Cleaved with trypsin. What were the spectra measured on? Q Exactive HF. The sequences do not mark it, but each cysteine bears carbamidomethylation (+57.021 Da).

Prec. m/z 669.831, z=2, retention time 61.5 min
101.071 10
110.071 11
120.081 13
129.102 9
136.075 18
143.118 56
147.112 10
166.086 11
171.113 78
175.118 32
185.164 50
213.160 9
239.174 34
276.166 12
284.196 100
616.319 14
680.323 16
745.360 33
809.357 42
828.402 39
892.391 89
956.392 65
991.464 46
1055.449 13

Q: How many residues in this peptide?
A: 11 residues long.

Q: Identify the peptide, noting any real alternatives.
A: GLLVM(ox)EAM(ox)WTR
Chance of being right: 0.99
Close rivals: nothing close

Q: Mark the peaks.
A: 143.118 (a2) | 171.113 (b2) | 175.118 (y1) | 185.164 (int(LV-CO)) | 213.160 (int(LV)) | 276.166 (y2) | 284.196 (b3) | 616.319 (y5-CH4SO) | 680.323 (y5) | 745.360 (y6-CH4SO) | 809.357 (y6) | 892.391 (y7-CH4SO) | 956.392 (y7) | 991.464 (y8-CH4SO)

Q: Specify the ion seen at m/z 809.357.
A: m/z: 809.357 | Ion: y6 | Description: the last 6 residues (EAMWTR), charge 1+

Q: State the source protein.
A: Gfo/Idh/MocA family oxidoreductase (NMQ05_12830, A0ACD4B366, Microbacterium maritypicum), residues 115 to 125; number of other genes with the same peptide: 2.

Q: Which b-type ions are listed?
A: b2 and b3.

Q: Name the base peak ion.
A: It is b3 at m/z 284.196: the first 3 residues (GLL), charge 1+.